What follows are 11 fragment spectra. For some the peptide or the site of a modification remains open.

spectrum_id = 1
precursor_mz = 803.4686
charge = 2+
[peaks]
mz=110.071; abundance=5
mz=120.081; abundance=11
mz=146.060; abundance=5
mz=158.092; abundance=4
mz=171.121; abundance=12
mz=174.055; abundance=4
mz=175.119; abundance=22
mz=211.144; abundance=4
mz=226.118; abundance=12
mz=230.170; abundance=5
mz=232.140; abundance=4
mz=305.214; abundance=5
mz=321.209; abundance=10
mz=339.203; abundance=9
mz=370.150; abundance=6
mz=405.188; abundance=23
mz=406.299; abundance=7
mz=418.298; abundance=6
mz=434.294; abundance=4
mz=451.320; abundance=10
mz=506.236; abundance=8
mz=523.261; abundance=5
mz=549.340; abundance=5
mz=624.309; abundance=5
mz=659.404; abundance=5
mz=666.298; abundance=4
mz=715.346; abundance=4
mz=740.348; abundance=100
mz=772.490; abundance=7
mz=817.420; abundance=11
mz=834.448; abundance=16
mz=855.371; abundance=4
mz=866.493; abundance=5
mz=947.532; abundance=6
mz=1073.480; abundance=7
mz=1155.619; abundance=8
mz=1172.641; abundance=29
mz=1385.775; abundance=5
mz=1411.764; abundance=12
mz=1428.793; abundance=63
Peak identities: no assignments
Peptide: none found

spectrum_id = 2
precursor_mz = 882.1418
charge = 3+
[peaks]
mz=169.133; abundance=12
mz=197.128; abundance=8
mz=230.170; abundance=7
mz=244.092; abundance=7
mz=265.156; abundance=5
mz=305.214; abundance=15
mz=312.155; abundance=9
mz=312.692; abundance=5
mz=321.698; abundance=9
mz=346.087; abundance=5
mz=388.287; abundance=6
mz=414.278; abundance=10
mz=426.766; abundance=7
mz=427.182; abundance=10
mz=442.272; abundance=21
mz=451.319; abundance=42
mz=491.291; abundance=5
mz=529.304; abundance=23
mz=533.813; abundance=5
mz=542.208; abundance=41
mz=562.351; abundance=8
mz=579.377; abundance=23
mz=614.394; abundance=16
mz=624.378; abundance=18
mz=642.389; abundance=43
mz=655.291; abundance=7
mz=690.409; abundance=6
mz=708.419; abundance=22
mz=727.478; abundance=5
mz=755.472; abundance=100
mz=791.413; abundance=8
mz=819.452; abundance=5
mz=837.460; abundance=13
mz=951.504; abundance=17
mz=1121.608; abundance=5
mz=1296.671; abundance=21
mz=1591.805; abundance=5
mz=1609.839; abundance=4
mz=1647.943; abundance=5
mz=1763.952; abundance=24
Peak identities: 451.319: y1; 579.377: y2; 708.419: y3; 837.460: y4; 951.504: y5; 1121.608: y7; 442.272: b1; 529.304: b2; 265.156: b2++; 642.389: b3; 321.698: b3++; 755.472: b4; 426.766: b5++; 533.813: b7++; 1296.671: b9; 562.351: y2-NH3; 690.409: y3-H2O; 819.452: y4-H2O; 624.378: b3-H2O; 312.692: b3-H2O++; 414.278: a1; 614.394: a3; 727.478: a4; 169.133: int. PV-CO; 197.128: int. PV; 244.092: int. NE; 312.155: int. PVD; 346.087: int. DDD; 427.182: int. PVDD; 542.208: int. PVDDD; 655.291: int. PVDDDI; 305.214: whole tag
Peptide: [TMTpro]-HSILPVDDDINGLNEEQK[TMTpro] (0.99)
Peptide ends: one end was not made by the enzyme

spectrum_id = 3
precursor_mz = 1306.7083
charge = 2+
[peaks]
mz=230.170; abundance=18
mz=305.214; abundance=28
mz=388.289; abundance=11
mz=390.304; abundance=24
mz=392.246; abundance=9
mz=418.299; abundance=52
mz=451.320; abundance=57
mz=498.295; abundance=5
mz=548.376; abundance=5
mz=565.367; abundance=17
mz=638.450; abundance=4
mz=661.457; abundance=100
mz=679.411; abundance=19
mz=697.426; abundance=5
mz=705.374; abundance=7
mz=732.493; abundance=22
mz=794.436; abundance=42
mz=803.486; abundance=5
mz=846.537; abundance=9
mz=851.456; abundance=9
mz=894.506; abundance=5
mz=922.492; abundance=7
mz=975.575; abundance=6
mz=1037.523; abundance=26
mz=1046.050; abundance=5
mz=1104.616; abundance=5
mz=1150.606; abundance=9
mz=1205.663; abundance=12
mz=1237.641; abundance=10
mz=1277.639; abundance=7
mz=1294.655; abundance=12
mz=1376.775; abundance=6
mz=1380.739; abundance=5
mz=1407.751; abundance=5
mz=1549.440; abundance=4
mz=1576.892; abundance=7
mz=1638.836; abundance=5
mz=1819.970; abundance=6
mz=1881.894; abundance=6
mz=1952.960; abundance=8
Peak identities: 451.320: y1; 661.457: y3; 732.493: y4; 846.537: y5; 975.575: y6; 1104.616: y7; 1205.663: y8; 418.299: b1; 565.367: b2; 679.411: b3; 794.436: b4; 851.456: b5; 922.492: b6; 1037.523: b7; 1150.606: b8; 1237.641: b9; 1294.655: b10; 1407.751: b11; 1277.639: b10-NH3; 390.304: a1; 894.506: a6; 305.214: whole tag
Peptide: [TMTpro]-IFNN[Deamidated]GADLSGITEENAPLK[TMTpro] (0.99)

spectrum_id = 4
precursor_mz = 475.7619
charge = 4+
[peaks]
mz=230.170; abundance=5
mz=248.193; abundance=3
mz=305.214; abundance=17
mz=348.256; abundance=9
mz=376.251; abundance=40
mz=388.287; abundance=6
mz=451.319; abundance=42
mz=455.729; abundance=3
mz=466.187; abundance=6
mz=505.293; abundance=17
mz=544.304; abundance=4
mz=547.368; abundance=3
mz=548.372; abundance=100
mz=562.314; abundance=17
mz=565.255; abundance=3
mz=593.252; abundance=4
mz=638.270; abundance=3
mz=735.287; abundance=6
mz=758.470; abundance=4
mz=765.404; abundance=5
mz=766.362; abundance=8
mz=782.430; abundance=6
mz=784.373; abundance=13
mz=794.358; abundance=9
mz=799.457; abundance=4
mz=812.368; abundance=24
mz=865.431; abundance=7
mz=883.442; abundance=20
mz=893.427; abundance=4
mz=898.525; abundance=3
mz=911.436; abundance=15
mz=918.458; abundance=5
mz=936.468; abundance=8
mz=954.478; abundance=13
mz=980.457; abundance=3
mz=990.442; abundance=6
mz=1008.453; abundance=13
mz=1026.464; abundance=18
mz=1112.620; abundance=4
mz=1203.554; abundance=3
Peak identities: 451.319: y1; 548.372: y2; 376.251: b1; 505.293: b2; 562.314: b3; 812.368: b5; 911.436: b6; 1026.464: b7; 758.470: y4-NH3; 544.304: b3-H2O; 794.358: b5-H2O; 893.427: b6-H2O; 1008.453: b7-H2O; 348.256: a1; 784.373: a5; 883.442: a6; 305.214: whole tag
Peptide: [TMTpro]-AEGPEVDVNLPK[TMTpro] plus an aluminium ion in place of three protons (+23.958 Da), site not determined (0.90)

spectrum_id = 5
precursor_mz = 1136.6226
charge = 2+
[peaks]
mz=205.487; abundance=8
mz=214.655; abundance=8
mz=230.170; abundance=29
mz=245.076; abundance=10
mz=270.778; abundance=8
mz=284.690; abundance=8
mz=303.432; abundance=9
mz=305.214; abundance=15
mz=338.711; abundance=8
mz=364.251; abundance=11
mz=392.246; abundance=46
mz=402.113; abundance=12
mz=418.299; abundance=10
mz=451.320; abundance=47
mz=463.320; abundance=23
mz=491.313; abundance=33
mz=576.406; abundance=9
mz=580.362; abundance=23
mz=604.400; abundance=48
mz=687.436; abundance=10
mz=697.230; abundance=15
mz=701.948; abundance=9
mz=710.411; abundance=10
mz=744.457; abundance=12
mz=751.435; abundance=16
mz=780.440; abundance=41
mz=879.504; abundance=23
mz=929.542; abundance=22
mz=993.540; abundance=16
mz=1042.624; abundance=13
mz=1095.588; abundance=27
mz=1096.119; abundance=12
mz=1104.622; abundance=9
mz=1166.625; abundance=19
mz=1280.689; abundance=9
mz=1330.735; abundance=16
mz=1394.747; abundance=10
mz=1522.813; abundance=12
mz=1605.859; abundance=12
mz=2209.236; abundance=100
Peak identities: 451.320: y1; 580.362: y2; 780.440: y4; 1095.588: y7; 1166.625: y8; 392.246: b1; 491.313: b2; 604.400: b3; 751.435: b4; 879.504: b6; 993.540: b7; 687.436: b4-CH4SO; 744.457: b5-CH4SO; 929.542: b7-CH4SO; 1042.624: b8-CH4SO; 364.251: a1; 463.320: a2; 576.406: a3; 1104.622: precursor-CH4SO++; 305.214: whole tag
Peptide: [TMTpro]-SVLM[Oxidation]GANIASEVAEEK[TMTpro] (0.99)
Peptide ends: one end was not made by the enzyme

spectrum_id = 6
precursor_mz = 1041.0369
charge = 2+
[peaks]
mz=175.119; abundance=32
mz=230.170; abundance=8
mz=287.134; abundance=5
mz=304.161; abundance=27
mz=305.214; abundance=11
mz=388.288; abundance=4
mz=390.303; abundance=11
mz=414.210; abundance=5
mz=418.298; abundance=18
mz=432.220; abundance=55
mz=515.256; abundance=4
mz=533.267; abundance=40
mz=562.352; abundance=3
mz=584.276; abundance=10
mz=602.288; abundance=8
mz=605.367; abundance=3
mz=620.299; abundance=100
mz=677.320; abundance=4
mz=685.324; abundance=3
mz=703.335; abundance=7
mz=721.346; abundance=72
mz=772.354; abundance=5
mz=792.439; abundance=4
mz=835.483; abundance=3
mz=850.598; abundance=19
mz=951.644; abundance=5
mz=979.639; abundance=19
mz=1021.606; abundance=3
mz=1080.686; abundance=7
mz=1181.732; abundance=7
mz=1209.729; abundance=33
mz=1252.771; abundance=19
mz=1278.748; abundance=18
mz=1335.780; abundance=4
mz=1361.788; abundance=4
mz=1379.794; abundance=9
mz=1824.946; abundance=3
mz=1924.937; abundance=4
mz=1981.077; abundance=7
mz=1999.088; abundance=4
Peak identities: 175.119: y1; 304.161: y2; 432.220: y3; 533.267: y4; 620.299: y5; 721.346: y6; 418.298: b1; 850.598: b2; 979.639: b3; 1080.686: b4; 1209.729: b5; 287.134: y2-NH3; 414.210: y3-H2O; 515.256: y4-H2O; 602.288: y5-H2O; 703.335: y6-H2O; 390.303: a1; 951.644: a3; 1181.732: a5; 562.352: int. K[+304.2071]E; 792.439: int. K[+304.2071]ETE; 305.214: whole tag
Peptide: [+304.2071]-IK[+304.2071]ETEC[+45.9877]TSTQER via the M+2 peak (0.90)

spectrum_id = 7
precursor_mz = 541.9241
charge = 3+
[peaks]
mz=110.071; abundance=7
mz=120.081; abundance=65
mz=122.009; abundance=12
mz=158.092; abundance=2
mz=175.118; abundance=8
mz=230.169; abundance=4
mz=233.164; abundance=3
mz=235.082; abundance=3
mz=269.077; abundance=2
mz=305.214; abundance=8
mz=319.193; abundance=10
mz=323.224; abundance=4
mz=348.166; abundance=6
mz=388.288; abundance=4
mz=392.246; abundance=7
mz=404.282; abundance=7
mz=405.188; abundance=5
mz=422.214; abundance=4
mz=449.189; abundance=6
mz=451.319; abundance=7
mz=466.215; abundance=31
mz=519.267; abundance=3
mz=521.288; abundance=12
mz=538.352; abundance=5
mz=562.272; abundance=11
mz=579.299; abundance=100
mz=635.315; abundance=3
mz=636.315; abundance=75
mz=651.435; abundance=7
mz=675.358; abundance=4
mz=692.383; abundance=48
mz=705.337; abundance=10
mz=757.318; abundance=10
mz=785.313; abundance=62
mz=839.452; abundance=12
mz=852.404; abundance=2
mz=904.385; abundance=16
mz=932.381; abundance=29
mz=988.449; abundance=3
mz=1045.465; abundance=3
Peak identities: 175.118: y1; 466.215: y4; 579.299: y5; 692.383: y6; 839.452: y7; 988.449: y8; 392.246: b1; 521.288: b2; 636.315: b3; 785.313: b4; 932.381: b5; 1045.465: b6; 158.092: y1-NH3; 449.189: y4-NH3; 562.272: y5-NH3; 675.358: y6-NH3; 757.318: a4; 904.385: a5; 235.082: int. D[-18.0106]H; 348.166: int. LD[-18.0106]H; 405.188: int. LD[-18.0106]HG; 110.071: imm. H; 120.081: imm. F; 305.214: whole tag
Peptide: [+304.2071]-SEDC[+45.9877]FILD[-18.0106]HGR (0.40)

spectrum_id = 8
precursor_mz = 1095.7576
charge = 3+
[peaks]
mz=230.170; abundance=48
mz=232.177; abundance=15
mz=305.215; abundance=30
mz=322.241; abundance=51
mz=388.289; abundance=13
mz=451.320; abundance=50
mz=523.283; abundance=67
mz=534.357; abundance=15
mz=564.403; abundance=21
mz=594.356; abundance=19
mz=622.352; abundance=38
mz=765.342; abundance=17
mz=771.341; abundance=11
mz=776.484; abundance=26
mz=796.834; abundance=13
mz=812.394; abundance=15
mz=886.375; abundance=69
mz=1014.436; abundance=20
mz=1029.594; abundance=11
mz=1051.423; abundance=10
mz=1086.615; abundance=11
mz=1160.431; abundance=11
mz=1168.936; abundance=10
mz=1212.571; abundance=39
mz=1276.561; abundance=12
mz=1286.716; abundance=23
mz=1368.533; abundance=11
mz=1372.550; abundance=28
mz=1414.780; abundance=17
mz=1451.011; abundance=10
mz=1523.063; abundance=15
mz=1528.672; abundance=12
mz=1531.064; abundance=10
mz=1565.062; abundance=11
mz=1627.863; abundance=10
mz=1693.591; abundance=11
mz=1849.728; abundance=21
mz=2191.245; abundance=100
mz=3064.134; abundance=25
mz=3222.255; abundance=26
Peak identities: 451.320: y1; 1276.561: y7; 796.834: y10++; 523.283: b1; 622.352: b2; 771.341: b3; 886.375: b4; 1014.436: b5; 1372.550: b8; 1693.591: b11; 534.357: y2-CH4SO; 812.394: y4-CH4SO; 1212.571: y7-CH4SO; 1528.672: y10-CH4SO; 594.356: a2; 305.215: whole tag
Peptide: [+304.2071]-W[+31.9898]VC[+45.9877]DQENDC[+45.9877]GDNSDERDC[+45.9877]EM[+15.9949]K[+304.2071] (0.40)

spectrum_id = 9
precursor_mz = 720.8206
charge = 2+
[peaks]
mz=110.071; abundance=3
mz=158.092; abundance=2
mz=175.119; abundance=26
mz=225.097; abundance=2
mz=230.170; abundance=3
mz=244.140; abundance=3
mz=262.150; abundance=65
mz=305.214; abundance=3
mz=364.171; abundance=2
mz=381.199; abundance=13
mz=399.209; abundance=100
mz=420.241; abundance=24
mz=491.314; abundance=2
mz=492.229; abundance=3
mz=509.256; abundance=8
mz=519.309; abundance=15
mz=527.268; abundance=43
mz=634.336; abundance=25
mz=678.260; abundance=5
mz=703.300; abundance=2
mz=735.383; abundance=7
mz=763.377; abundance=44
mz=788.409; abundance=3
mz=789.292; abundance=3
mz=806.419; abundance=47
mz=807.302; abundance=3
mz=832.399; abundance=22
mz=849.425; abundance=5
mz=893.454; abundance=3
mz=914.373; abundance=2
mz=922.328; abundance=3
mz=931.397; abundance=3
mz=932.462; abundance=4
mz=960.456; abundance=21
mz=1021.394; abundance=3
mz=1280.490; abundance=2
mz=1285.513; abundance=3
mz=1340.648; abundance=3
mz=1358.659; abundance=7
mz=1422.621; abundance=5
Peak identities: 175.119: y1; 262.150: y2; 399.209: y3; 527.268: y4; 678.260: y5; 807.302: y6; 922.328: y7; 1021.394: y8; 420.241: b1; 519.309: b2; 634.336: b3; 763.377: b4; 914.373: b5; 158.092: y1-NH3; 244.140: y2-H2O; 381.199: y3-H2O; 509.256: y4-H2O; 789.292: y6-H2O; 491.314: a2; 735.383: a4; 225.097: int. HS; 110.071: imm. H; 305.214: whole tag
Peptide: [+304.2071]-DVDEC[+47.9847]QHSR (0.40)

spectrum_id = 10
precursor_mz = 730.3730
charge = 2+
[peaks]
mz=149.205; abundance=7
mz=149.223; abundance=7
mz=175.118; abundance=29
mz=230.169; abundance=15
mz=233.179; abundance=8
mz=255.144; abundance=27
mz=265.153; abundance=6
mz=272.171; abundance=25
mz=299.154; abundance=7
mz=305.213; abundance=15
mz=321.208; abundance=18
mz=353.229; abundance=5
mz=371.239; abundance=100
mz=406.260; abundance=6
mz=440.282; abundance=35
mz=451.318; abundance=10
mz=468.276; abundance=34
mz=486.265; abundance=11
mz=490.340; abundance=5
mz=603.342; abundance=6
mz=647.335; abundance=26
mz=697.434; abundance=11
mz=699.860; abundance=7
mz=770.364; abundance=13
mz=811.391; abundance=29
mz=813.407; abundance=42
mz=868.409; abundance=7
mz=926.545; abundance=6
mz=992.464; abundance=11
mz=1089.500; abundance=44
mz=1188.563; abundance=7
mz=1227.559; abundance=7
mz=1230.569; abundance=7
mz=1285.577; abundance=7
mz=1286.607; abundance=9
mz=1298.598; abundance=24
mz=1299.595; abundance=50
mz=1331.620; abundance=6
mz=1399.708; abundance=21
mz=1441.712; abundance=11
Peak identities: no assignments
Peptide: none found

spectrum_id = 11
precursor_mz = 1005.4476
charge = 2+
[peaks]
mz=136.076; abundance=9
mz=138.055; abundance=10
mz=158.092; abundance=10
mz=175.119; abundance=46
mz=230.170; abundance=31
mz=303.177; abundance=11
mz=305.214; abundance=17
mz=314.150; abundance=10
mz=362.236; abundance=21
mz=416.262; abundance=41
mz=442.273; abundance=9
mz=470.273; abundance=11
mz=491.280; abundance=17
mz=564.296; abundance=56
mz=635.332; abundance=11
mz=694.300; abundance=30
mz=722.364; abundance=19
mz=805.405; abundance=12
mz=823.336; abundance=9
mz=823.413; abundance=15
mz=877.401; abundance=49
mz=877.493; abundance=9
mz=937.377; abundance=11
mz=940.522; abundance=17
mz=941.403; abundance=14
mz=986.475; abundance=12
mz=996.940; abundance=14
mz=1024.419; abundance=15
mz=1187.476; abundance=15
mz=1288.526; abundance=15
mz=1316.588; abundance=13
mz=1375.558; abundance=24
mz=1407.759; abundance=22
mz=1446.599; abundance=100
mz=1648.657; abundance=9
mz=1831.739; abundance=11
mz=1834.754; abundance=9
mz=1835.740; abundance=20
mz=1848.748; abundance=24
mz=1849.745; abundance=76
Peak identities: 175.119: y1; 303.177: y2; 416.262: y3; 694.300: y5; 823.336: y6; 937.377: y7; 1024.419: y8; 1187.476: y9; 1288.526: y10; 1375.558: y11; 1446.599: y12; 1648.657: y14; 362.236: b1; 564.296: b3; 635.332: b4; 722.364: b5; 823.413: b6; 986.475: b7; 1316.588: b10; 158.092: y1-NH3; 805.405: b6-H2O; 996.940: precursor-NH3++; 136.076: imm. Y; 305.214: whole tag
Peptide: [+304.2071]-GSDASTYSNEC[+45.9877]ELQR (0.90)

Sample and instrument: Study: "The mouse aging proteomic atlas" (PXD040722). The origin of the sample is Mus musculus. Protein cleavage by trypsin. These spectra were measured on Orbitrap Fusion Lumos.